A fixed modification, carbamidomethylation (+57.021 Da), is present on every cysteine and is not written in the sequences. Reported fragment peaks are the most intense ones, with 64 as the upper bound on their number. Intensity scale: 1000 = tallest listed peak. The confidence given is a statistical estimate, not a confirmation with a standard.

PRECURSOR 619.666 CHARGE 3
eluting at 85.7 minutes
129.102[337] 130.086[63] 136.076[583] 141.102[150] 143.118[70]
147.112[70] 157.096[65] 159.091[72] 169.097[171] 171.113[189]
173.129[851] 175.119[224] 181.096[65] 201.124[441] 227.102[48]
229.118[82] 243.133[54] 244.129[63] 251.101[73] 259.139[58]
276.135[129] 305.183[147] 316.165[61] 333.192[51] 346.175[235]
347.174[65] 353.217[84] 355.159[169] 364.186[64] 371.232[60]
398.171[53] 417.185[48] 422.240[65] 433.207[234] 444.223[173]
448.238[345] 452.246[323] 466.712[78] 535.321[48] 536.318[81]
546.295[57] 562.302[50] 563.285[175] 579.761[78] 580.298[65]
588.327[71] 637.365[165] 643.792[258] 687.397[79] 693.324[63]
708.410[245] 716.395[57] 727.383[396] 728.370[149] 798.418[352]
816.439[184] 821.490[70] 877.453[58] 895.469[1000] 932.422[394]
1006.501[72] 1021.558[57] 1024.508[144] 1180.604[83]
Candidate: SLYSILGVEPAFQFGTK (prob. 0.99)
Monoisotopic mass: 1855.9720 Da
Share of listed intensity explained: 71%
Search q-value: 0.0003
Protein: Uncharacterized protein (DPMN_001921, A0A9D4RQR9)
Location: 223-239
Taxon: Dreissena polymorpha
Residues whose order the peaks leave open: S1-L2, S4-L6, G15-T16
Peak identities: 147.112: y1 | 305.183: y3 | 452.246: y4 | 580.298: y5 | 727.383: y6 | 798.418: y7 | 895.469: y8 | 448.238: y8++ | 1024.508: y9 | 562.302: y10++ | 1180.604: y11 | 201.124: b2 | 364.186: b3 | 129.102: y1-H2O | 130.086: y1-NH3 | 563.285: y5-NH3 | 877.453: y8-H2O | 1006.501: y9-H2O | 346.175: b3-H2O | 433.207: b4-H2O | 546.295: b5-H2O | 716.395: b7-H2O | 173.129: a2 | 141.102: PA-CO internal | 143.118: LG-CO internal | 157.096: GV internal | 169.097: PA internal | 171.113: LG internal | 227.102: EP internal | 229.118: VE internal | 251.101: YS internal | 276.135: FQ internal | 316.165: PAF internal | 347.174: AFQ internal | 371.232: SILG internal | 444.223: PAFQ internal | 136.076: Imm-Y

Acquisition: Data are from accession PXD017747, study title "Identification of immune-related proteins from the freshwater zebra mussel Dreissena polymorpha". This sample is of Dreissena polymorpha origin. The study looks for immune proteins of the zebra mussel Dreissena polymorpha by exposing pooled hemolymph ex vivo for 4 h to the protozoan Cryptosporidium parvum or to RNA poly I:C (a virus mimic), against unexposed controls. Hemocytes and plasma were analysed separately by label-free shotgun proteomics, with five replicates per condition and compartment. Proteolytic enzyme: trypsin. MS used: Q Exactive HF.